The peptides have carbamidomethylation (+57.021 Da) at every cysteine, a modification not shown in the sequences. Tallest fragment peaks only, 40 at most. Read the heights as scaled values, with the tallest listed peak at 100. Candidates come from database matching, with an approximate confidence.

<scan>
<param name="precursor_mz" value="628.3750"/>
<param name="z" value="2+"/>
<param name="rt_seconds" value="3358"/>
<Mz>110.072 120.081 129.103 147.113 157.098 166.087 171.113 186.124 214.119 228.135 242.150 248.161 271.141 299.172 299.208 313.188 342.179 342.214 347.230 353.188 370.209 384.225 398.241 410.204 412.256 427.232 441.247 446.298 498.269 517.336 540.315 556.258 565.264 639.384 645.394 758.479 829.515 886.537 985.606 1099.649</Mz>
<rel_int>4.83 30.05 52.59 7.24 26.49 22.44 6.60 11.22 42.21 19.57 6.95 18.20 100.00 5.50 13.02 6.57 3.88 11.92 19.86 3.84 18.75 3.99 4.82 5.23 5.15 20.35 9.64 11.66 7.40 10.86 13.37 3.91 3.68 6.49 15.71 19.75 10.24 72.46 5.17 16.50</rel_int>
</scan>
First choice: [Carbamyl]-LGGVGAIQAVVTK
How sure: 0.90
Calculated mass: 1254.7296 Da; Explained intensity: 82%; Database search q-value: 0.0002; From protein: Group 1 truncated hemoglobin (NITINOP_3147, A0A0S4KUQ2); Neutral mass: 1254.735 Da; Order not shown by the fragments: none
Fragment assignments:
129.103: a1
147.113: y1
157.098: b1
171.113: internal AV
186.124: a2
214.119: b2
228.135: internal VGA
242.150: internal IQ
248.161: y2
271.141: b3
299.172: internal QAV
313.188: internal AIQ
342.214: a4
347.230: y3
370.209: b4
384.225: internal AIQA
398.241: internal QAVV
412.256: internal IQAV
427.232: b5
446.298: y4
498.269: b6
517.336: y5
645.394: y6
758.479: y7
829.515: y8
886.537: y9
985.606: y10
1099.649: y12

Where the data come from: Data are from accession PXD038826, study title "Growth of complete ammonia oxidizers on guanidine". The biological source of the sample is Candidatus Nitrospira inopinata. Proteolytic enzyme: trypsin. MS/MS on Q Exactive HF, fragmentation by HCD.